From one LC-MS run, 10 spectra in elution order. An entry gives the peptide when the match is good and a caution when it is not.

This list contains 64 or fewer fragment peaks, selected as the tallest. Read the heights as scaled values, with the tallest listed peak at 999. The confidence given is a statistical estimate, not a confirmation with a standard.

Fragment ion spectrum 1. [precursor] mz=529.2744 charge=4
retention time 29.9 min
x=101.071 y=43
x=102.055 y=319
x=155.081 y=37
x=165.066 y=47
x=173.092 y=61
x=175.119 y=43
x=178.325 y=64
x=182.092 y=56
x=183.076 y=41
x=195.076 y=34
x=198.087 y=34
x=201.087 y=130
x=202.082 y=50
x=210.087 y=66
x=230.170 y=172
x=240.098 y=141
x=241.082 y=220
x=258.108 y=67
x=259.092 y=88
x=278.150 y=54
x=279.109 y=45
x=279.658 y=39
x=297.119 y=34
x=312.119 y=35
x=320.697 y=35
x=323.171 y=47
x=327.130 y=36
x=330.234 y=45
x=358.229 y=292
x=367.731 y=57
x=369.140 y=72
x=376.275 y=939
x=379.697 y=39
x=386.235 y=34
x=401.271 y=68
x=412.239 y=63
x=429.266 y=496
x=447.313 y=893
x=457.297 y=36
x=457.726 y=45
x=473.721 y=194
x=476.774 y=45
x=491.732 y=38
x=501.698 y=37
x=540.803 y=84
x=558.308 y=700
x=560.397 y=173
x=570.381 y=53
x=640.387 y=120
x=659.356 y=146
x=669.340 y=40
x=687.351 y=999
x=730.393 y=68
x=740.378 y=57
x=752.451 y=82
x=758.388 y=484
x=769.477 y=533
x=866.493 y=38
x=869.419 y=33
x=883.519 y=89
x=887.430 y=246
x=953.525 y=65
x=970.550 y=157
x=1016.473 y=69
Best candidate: [TMT6plex]-QAEEADEQAN[Deamidated]AHLTK[TMT6plex], 40%; else [TMT6plex]-QAEEADEQANAHLTK[TMT6plex] with an M+1 precursor, 20%; else [TMT6plex]-QAEEADEQ[Deamidated]ANAHLTK[TMT6plex], 10%; else none of these, 30%
Either deamidation, or the instrument picked a heavier isotope.
Interpreted peaks for the leading candidate: 101.071 is imm(Q), 102.055 is imm(E), 173.092 is internal-AE-CO, 183.076 is internal-AE-H2O, 201.087 is internal-AE, 230.170 is cleaved tag, 240.098 is internal-EQ-H2O, 241.082 is internal-EE-H2O, 258.108 is internal-EQ, 259.092 is internal-EE, 330.234 is a(1), 358.229 is b(1), 376.275 is y(1), 401.271 is a(2), 412.239 is b(2)-NH3, 429.266 is b(2), 558.308 is b(3), 659.356 is a(4), 669.340 is b(4)-H2O, 687.351 is b(4), 730.393 is a(5), 740.378 is b(5)-H2O, 758.388 is b(5)

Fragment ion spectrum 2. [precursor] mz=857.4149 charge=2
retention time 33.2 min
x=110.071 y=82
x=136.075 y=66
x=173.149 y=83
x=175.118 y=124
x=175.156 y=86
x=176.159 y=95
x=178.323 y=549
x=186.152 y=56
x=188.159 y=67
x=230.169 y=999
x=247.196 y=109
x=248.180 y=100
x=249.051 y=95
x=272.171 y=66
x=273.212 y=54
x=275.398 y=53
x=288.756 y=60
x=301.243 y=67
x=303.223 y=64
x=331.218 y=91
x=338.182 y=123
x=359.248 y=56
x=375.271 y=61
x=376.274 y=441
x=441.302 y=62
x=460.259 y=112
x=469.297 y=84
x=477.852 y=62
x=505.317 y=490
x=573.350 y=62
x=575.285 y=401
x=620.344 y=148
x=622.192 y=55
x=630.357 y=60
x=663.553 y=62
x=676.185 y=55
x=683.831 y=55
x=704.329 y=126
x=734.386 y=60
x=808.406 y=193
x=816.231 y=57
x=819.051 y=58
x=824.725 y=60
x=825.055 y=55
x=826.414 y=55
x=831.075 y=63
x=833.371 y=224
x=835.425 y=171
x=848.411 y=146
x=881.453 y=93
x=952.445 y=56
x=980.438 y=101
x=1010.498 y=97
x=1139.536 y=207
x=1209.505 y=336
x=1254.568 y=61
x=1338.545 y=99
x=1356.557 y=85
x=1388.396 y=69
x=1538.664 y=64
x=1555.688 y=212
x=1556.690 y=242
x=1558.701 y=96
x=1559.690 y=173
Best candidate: [TMT6plex]-TEDEQ[Deamidated]FNDEK[TMT6plex], 99%
Interpreted peaks: 230.169 is cleaved tag, 303.223 is a(1), 331.218 is b(1), 359.248 is y(1)-NH3, 376.274 is y(1), 460.259 is b(2), 505.317 is y(2), 575.285 is b(3), 620.344 is y(3), 704.329 is b(4), 734.386 is y(4), 833.371 is b(5), 848.411 is p-H2O 2+, 881.453 is y(5), 952.445 is a(6), 980.438 is b(6), 1010.498 is y(6), 1139.536 is y(7), 1209.505 is b(8), 1254.568 is y(8), 1338.545 is b(9)

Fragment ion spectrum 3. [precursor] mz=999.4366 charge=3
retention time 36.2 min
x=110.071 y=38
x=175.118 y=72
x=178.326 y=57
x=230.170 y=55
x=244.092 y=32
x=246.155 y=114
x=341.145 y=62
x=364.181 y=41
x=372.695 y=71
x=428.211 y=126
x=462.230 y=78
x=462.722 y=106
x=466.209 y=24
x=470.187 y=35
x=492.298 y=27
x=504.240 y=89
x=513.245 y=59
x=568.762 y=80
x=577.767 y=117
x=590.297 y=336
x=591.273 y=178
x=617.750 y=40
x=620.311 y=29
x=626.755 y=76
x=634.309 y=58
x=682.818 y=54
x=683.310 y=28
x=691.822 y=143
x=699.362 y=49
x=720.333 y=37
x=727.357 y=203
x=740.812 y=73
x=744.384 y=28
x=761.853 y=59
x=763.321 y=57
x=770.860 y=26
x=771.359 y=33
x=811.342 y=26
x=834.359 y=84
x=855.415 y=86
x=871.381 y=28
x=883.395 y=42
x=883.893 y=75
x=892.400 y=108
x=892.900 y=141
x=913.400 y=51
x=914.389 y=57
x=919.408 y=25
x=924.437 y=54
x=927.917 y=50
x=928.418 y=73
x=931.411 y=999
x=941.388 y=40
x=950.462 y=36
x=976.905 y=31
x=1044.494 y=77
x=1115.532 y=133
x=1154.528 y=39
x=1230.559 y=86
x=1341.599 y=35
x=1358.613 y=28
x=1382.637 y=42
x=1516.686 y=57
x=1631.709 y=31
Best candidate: [TMT6plex]-TGSDHQS[Phospho]TELDGTQDAIPAGDESEAR, 98%
Interpreted peaks: 110.071 is imm(H), 175.118 is y(1), 230.170 is cleaved tag, 244.092 is internal-QD, 246.155 is y(2), 341.145 is internal-PAGD, 364.181 is b(5) 2+, 428.211 is b(6) 2+, 462.230 is y(4), 462.722 is b(7)-H3PO4 2+, 466.209 is y(9) 2+, 470.187 is internal-PAGDE, 513.245 is b(8)-H3PO4 2+, 577.767 is b(9)-H3PO4 2+, 590.297 is b(4), 591.273 is y(5), 617.750 is b(9)-H2O 2+, 626.755 is b(9) 2+, 634.309 is b(10)-H3PO4 2+, 691.822 is b(11)-H3PO4 2+, 699.362 is a(5), 720.333 is b(12)-H3PO4 2+, 727.357 is b(5), 740.812 is b(11) 2+, 763.321 is y(7), 770.860 is b(13)-H3PO4 2+, 771.359 is b(13)-H3PO4 2+ iso1, 834.359 is y(8), 855.415 is b(6), 892.400 is b(15)-H3PO4 2+, 892.900 is b(15)-H3PO4 2+ iso1, 913.400 is y(9)-H2O, 914.389 is y(9)-NH3, 924.437 is b(7)-H3PO4, 927.917 is b(16)-H3PO4 2+, 928.418 is y(18)-H2O 2+, 931.411 is y(9), 941.388 is b(15) 2+, 976.905 is b(16) 2+, 1044.494 is y(10), 1115.532 is y(11), 1154.528 is b(9)-H3PO4, 1230.559 is y(12), 1341.599 is y(13)-NH3, 1358.613 is y(13), 1382.637 is b(11)-H3PO4, 1516.686 is y(15), 1631.709 is y(16)

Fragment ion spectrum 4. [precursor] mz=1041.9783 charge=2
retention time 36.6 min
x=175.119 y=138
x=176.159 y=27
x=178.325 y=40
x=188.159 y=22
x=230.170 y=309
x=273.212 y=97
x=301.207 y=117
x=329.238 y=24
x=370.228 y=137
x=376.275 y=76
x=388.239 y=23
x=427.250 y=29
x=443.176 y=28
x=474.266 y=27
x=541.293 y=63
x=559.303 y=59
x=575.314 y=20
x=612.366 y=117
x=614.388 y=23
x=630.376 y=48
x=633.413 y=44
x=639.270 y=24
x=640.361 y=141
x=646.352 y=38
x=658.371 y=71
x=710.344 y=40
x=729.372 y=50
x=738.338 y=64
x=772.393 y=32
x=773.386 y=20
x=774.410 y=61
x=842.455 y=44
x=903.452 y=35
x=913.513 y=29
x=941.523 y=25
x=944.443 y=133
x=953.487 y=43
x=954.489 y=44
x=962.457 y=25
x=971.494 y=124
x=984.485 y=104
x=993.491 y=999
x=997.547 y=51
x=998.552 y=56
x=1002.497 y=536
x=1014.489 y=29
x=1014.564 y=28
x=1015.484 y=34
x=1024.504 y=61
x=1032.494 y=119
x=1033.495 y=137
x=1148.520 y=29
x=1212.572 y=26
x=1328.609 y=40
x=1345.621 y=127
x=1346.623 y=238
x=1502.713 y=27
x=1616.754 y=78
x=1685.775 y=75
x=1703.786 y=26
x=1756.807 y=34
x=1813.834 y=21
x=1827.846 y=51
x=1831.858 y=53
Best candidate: [TMT6plex]-AS[Phospho]GGGVPTDEEQATGLER, 99%
Interpreted peaks: 175.119 is y(1), 230.170 is cleaved tag, 273.212 is a(1), 301.207 is b(1), 370.228 is b(2)-H3PO4, 427.250 is b(3)-H3PO4, 443.176 is internal-PTDE, 474.266 is y(4), 541.293 is b(5)-H3PO4, 575.314 is y(5), 639.270 is b(5), 640.361 is b(6)-H3PO4, 646.352 is y(6), 710.344 is a(6), 738.338 is b(6), 774.410 is y(7), 903.452 is y(8), 953.487 is b(9)-H3PO4, 954.489 is b(9)-H3PO4 iso1, 1014.489 is y(9)-H2O, 1015.484 is y(9)-H2O iso1, 1032.494 is y(9), 1033.495 is y(9) iso1, 1345.621 is y(12)

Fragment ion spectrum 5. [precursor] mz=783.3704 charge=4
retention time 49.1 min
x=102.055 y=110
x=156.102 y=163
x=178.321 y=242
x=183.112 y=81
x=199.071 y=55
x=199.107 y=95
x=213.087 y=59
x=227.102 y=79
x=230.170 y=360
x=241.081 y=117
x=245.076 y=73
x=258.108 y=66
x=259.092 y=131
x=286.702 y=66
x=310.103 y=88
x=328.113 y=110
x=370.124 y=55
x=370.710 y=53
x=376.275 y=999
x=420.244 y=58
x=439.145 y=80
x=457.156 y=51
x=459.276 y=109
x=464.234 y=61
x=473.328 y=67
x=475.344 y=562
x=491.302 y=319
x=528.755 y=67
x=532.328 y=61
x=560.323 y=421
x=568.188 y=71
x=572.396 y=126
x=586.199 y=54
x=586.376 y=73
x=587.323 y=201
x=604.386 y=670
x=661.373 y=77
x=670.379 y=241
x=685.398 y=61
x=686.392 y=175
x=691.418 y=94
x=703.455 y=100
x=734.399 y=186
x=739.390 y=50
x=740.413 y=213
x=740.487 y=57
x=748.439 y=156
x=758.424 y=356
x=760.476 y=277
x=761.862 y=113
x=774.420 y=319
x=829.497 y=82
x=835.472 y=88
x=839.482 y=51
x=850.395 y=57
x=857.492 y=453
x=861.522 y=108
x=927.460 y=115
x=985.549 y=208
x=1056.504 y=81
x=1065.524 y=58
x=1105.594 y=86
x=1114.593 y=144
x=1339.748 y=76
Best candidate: [TMT6plex]-TQTPTVQEES[Phospho]EEEEVDETGVEVK[TMT6plex], 99%
Interpreted peaks: 102.055 is imm(E), 199.107 is internal-TP, 230.170 is cleaved tag, 241.081 is internal-EE-H2O, 245.076 is internal-DE, 258.108 is internal-QE, 259.092 is internal-EE, 376.275 is y(1), 459.276 is b(2), 475.344 is y(2), 532.328 is a(3), 560.323 is b(3), 586.376 is y(3)-H2O, 604.386 is y(3), 703.455 is y(4), 740.413 is b(5)-H2O, 758.424 is b(5), 760.476 is y(5), 829.497 is a(6), 839.482 is b(6)-H2O, 857.492 is b(6), 861.522 is y(6), 985.549 is b(7), 1105.594 is y(8), 1114.593 is b(8)

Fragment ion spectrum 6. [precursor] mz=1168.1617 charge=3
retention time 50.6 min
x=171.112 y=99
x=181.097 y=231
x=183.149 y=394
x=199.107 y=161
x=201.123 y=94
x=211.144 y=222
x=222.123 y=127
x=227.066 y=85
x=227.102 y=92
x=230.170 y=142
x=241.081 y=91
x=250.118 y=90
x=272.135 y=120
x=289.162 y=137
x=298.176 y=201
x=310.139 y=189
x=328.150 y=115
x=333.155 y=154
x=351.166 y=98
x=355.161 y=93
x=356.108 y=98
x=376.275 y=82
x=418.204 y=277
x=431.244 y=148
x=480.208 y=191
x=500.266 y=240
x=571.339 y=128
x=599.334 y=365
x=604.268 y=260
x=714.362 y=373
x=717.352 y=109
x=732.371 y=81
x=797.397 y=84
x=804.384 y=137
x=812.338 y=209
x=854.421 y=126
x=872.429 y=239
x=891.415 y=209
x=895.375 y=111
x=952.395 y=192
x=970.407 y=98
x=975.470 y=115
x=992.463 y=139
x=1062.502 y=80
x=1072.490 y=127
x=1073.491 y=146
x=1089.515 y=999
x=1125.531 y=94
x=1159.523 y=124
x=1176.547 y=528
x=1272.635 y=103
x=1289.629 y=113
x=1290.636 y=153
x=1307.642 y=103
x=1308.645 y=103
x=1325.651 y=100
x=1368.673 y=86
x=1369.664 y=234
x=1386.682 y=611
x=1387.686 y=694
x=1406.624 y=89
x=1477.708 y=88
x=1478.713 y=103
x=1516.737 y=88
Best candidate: [TMT6plex]-SNS[Phospho]VDTGPS[Phospho]SSLST[Phospho]PTEPLSPTSSLGEERN, 20%; else [TMT6plex]-SNS[Phospho]VDTGPSS[Phospho]SLST[Phospho]PTEPLSPTSSLGEERN, 20%; else [TMT6plex]-SNS[Phospho]VDTGPS[Phospho]SSLS[Phospho]TPTEPLSPTSSLGEERN, 10%; else [TMT6plex]-SNS[Phospho]VDTGPS[Phospho]S[Phospho]SLSTPTEPLSPTSSLGEERN, 10%; else none of these, 40%
These differ only in where the modification sits.
Interpreted peaks for the leading candidate: 171.112 is internal-LG, 181.097 is internal-PT-H2O, 183.149 is internal-PL-CO, 199.107 is internal-PT, 201.123 is internal-SL, 211.144 is internal-PL, 227.102 is internal-EP, 230.170 is cleaved tag, 272.135 is y(2)-NH3, 289.162 is y(2), 298.176 is internal-PLS, 310.139 is internal-PTE-H2O, 328.150 is internal-PTE, 418.204 is y(3), 431.244 is b(2), 500.266 is b(3)-H3PO4, 599.334 is b(4)-H3PO4, 604.268 is y(5), 714.362 is b(5)-H3PO4, 717.352 is y(6), 804.384 is y(7), 812.338 is b(5), 872.429 is b(7)-H3PO4, 891.415 is y(8), 895.375 is b(6)-H2O, 952.395 is b(7)-H2O, 970.407 is b(7), 992.463 is y(9), 1072.490 is y(10)-NH3, 1073.491 is y(10)-NH3 iso1, 1089.515 is y(10), 1159.523 is y(11)-NH3, 1176.547 is y(11), 1289.629 is y(12), 1290.636 is y(12) iso1, 1368.673 is y(13)-H2O, 1369.664 is y(13)-NH3, 1386.682 is y(13), 1387.686 is y(13) iso1

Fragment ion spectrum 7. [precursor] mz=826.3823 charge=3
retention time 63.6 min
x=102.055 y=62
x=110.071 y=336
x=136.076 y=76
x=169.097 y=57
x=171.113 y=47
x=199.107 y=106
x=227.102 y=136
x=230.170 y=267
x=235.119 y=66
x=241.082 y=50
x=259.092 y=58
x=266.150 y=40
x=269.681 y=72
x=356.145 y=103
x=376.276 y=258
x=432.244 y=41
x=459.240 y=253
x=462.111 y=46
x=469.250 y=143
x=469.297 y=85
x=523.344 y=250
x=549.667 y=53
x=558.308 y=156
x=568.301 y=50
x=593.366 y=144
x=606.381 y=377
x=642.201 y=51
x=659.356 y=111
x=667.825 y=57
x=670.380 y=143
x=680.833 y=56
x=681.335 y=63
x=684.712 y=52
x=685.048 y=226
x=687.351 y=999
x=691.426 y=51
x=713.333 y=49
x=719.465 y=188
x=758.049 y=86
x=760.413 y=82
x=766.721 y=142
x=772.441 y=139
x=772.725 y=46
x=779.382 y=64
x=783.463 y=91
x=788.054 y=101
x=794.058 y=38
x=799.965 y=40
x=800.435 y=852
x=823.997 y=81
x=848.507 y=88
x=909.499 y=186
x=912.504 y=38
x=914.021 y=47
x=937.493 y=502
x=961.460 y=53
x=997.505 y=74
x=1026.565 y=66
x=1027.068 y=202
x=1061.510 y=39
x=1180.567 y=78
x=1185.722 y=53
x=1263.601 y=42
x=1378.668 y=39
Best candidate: [TMT6plex]-NN[Deamidated]VEIHPT[Phospho]SNC[Methylthio]EIM[Oxidation]FK[TMT6plex], 25%; else [TMT6plex]-N[Deamidated]NVEIHPT[Phospho]SNC[Methylthio]EIM[Oxidation]FK[TMT6plex], 20%; else none of these, 55%
Interpreted peaks for the leading candidate: 102.055 is imm(E), 110.071 is imm(H), 230.170 is cleaved tag, 235.119 is internal-HP, 376.276 is y(1), 459.240 is b(2), 469.250 is b(6) 2+, 523.344 is y(2), 558.308 is b(3), 606.381 is y(3)-CH4SO, 659.356 is a(4), 670.380 is y(3), 687.351 is b(4), 719.465 is y(4)-CH4SO, 772.441 is a(5), 783.463 is y(4), 800.435 is b(5), 848.507 is y(5)-CH4SO, 909.499 is a(6), 912.504 is y(5), 937.493 is b(6), 997.505 is y(6)-CH4SO, 1061.510 is y(6)

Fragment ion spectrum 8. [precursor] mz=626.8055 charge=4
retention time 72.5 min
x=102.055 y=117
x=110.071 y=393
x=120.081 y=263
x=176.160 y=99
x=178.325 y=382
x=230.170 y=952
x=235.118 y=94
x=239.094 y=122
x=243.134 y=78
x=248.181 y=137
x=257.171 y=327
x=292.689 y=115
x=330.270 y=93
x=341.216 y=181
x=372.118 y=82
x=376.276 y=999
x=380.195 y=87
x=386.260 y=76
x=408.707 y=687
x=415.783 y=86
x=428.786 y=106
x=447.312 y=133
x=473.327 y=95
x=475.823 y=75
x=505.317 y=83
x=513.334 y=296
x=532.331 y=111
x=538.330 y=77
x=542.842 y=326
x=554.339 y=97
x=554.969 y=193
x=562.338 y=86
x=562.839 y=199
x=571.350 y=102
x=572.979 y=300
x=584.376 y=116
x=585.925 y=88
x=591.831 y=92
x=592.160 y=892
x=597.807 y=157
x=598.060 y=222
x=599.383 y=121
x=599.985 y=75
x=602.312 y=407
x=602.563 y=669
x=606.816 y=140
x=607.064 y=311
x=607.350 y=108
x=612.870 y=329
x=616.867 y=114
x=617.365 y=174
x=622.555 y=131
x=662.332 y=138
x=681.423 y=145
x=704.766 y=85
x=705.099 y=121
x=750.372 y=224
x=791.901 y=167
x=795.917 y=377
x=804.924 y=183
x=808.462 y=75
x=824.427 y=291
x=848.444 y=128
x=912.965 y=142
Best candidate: [TMT6plex]-S[Phospho]LSK[TMT6plex]LN[Deamidated]LC[Methylthio]EDGPC[Methylthio]HK[TMT6plex], 70%; else none of these, 30%
Interpreted peaks: 102.055 is imm(E), 110.071 is imm(H), 230.170 is cleaved tag, 257.171 is y(2) 2+, 376.276 is y(1), 380.195 is y(4) 2+, 408.707 is y(5) 2+, 428.786 is b(4)-H3PO4 2+, 513.334 is y(2), 542.842 is b(6)-H3PO4 2+, 591.831 is b(6) 2+, 599.383 is b(7)-H3PO4 2+, 602.312 is p-H3PO4 4+, 602.563 is p-H3PO4 4+ iso1, 622.555 is p-NH3 4+, 662.332 is y(3), 795.917 is b(10)-H3PO4 2+, 824.427 is b(11)-H3PO4 2+

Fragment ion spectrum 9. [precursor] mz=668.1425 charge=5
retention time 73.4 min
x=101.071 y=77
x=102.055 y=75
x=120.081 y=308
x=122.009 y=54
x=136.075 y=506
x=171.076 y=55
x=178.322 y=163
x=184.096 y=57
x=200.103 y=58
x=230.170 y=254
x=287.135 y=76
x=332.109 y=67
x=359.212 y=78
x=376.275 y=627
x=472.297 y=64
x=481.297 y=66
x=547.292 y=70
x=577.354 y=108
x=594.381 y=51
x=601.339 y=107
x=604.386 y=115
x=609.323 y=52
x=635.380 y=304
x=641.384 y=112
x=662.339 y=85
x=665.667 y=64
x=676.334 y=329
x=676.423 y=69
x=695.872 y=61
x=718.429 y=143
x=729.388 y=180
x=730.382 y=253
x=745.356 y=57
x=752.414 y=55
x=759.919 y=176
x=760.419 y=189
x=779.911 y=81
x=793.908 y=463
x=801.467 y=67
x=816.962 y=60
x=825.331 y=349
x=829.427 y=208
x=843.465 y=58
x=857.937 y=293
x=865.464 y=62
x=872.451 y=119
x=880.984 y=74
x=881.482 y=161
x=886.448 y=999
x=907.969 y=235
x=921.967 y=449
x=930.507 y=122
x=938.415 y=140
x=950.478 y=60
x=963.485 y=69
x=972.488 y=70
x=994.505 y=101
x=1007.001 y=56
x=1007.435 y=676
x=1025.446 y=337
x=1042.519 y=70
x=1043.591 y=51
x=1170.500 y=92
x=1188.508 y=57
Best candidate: [TMT6plex]-ELEEISERLEEAGGATSAQIEM[Oxidation]NK[Succinyl]K[TMT6plex], 90%
Interpreted peaks: 101.071 is imm(Q), 102.055 is imm(E), 200.103 is internal-AQ, 230.170 is cleaved tag, 287.135 is internal-SAQ, 359.212 is b(1), 376.275 is y(1), 472.297 is b(2), 601.339 is b(3), 604.386 is y(2), 609.323 is y(7)-H2O 2+, 718.429 is y(3), 729.388 is b(10) 2+, 730.382 is b(4), 793.908 is b(11) 2+, 801.467 is y(4)-CH4SO, 829.427 is b(12) 2+, 843.465 is b(5), 857.937 is b(13) 2+, 865.464 is y(4), 886.448 is b(14) 2+, 921.967 is b(15) 2+, 930.507 is y(5)-CH4SO, 963.485 is b(16)-H2O 2+, 972.488 is b(16) 2+, 994.505 is y(5), 1007.001 is b(17)-H2O 2+, 1042.519 is b(18)-H2O 2+, 1043.591 is y(6)-CH4SO

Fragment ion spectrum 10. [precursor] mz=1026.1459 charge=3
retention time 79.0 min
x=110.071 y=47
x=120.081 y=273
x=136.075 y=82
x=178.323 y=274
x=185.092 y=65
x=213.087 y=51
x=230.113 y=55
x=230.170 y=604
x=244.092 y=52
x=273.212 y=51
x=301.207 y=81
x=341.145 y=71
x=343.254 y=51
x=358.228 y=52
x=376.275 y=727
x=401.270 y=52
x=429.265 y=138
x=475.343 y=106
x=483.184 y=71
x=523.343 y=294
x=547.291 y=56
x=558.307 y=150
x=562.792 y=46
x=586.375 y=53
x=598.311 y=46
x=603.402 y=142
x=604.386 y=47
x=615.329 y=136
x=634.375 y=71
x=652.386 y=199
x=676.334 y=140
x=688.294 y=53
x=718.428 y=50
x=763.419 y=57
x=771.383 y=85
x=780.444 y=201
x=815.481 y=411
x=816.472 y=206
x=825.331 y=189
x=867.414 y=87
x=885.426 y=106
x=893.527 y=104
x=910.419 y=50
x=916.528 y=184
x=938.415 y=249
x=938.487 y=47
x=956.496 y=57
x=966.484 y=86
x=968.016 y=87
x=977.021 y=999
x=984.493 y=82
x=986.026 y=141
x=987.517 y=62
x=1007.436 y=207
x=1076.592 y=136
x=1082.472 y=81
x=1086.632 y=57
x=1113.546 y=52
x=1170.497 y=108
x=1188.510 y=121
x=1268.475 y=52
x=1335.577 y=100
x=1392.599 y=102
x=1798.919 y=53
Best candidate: [TMT6plex]-STEEC[Methylthio]LSYFGVS[Phospho]ETTGLTPDQVK[TMT6plex] with an M+1 precursor, 50%; else [TMT6plex]-STEEC[Methylthio]LSYFGVSET[Phospho]TGLTPDQVK[TMT6plex] with an M+1 precursor, 25%; else [TMT6plex]-STEEC[Methylthio]LSYFGVSETT[Phospho]GLTPDQVK[TMT6plex] with an M+1 precursor, 20%
These differ only in where the modification sits.
Interpreted peaks for the leading candidate: 120.081 is imm(F), 136.075 is imm(Y), 185.092 is internal-PD-CO, 213.087 is internal-PD, 230.170 is cleaved tag, 244.092 is internal-DQ, 341.145 is internal-PDQ, 376.275 is y(1), 475.343 is y(2), 547.291 is b(3), 586.375 is y(3)-NH3, 603.402 is y(3), 676.334 is b(4), 718.428 is y(4), 815.481 is y(5), 825.331 is b(5), 910.419 is a(6), 916.528 is y(6), 938.415 is b(6), 1007.436 is b(7)-H2O, 1086.632 is y(8), 1170.497 is b(8)-H2O, 1188.510 is b(8), 1335.577 is b(9), 1392.599 is b(10)

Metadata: Taxonomy: Mus musculus. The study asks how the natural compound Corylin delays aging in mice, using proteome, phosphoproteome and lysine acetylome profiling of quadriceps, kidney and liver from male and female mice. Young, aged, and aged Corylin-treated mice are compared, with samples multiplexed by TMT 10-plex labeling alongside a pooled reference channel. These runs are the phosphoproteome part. Sample details: strain: C57BL/6J; material: quadriceps muscle; extract: TiO2 phosphopeptide enrichment (acetyl-lysine flow-through); sex: female; mixed groups: young, aged, aged + Corylin, pooled reference. Digestion protease: trypsin. Data were collected on Orbitrap Fusion Lumos.